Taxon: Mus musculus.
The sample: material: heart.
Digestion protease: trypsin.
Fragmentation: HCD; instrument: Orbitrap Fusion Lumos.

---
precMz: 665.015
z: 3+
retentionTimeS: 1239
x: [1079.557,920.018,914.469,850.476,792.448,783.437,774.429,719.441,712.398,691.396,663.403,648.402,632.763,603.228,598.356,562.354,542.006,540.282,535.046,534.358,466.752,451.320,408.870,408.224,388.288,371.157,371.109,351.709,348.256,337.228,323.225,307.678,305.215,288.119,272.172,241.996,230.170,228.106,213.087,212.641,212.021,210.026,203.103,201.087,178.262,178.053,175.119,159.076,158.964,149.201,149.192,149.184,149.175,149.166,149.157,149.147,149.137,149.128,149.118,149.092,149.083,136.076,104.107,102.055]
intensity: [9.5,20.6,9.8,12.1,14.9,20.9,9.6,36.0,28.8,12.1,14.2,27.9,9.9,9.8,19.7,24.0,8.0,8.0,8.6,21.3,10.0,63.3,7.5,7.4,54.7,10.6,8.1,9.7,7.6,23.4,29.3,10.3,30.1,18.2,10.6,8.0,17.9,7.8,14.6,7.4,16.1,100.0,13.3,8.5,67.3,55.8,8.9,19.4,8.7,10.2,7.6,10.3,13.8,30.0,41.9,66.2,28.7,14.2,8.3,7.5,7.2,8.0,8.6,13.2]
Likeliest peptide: SAETEK(tmtpro)EMANM(ox)K(tmtpro)
ID confidence: 99%
Chemical formula: C70[13C]14H143N17[15N]4O29S2; Backbone bonds with an ion: 7 of 11; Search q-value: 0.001
Identified fragments:
102.055	imm(E)
159.076	b2
288.119	b3
305.215	intact tag
371.157	b4-18
451.320	y1
466.752	b6-18^2+
534.358	y2-64
540.282	b7^2+
598.356	y2
648.402	y3-64
712.398	y3
719.441	y4-64
783.437	y4
850.476	y5-64
914.469	y5
1079.557	b7